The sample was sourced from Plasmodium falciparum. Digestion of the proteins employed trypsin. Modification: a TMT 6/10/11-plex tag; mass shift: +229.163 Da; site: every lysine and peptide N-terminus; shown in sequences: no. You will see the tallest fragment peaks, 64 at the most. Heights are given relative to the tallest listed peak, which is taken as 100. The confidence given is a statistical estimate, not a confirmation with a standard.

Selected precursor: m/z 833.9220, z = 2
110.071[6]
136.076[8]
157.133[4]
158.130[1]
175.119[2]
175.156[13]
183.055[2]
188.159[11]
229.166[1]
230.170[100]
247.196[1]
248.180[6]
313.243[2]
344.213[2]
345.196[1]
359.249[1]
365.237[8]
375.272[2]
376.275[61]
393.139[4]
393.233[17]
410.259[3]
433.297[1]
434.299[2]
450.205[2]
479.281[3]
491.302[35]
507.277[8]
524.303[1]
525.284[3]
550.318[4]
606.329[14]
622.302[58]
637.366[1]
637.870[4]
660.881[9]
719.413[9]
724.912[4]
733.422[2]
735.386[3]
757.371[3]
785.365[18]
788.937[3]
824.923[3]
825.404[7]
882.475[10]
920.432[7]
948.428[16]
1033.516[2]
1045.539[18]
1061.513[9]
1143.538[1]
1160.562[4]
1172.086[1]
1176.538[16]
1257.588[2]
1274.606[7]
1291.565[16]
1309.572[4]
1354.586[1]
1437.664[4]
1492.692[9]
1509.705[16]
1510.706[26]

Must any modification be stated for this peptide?
No modifications to list.

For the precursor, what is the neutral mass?
Evaluating 2 × (m/z − 1.00728) gives 1665.829 Da.

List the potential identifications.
{"YNDYYIDDK": "99%"}

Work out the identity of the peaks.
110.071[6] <?>
136.076[8] <imm Y>
157.133[4] <?>
158.130[1] <?>
175.119[2] <?>
175.156[13] <?>
183.055[2] <?>
188.159[11] <?>
229.166[1] <?>
230.170[100] <whole tag>
247.196[1] <?>
248.180[6] <?>
313.243[2] <?>
344.213[2] <?>
345.196[1] <?>
359.249[1] <y1-NH3>
365.237[8] <a1>
375.272[2] <?>
376.275[61] <y1>
393.139[4] <internal NDY>
393.233[17] <b1>
410.259[3] <?>
433.297[1] <?>
434.299[2] <?>
450.205[2] <?>
479.281[3] <a2>
491.302[35] <y2>
507.277[8] <b2>
524.303[1] <?>
525.284[3] <?>
550.318[4] <?>
606.329[14] <y3>
622.302[58] <b3>
637.366[1] <?>
637.870[4] <?>
660.881[9] <?>
719.413[9] <y4>
724.912[4] <?>
733.422[2] <?>
735.386[3] <?>
757.371[3] <a4>
785.365[18] <b4>
788.937[3] <?>
824.923[3] <precursor-H2O 2+>
825.404[7] <precursor-NH3 2+>
882.475[10] <y5>
920.432[7] <a5>
948.428[16] <b5>
1033.516[2] <a6>
1045.539[18] <y6>
1061.513[9] <b6>
1143.538[1] <y7-NH3>
1160.562[4] <y7>
1172.086[1] <?>
1176.538[16] <b7>
1257.588[2] <y8-NH3>
1274.606[7] <y8>
1291.565[16] <b8>
1309.572[4] <?>
1354.586[1] <?>
1437.664[4] <?>
1492.692[9] <?>
1509.705[16] <?>
1510.706[26] <?>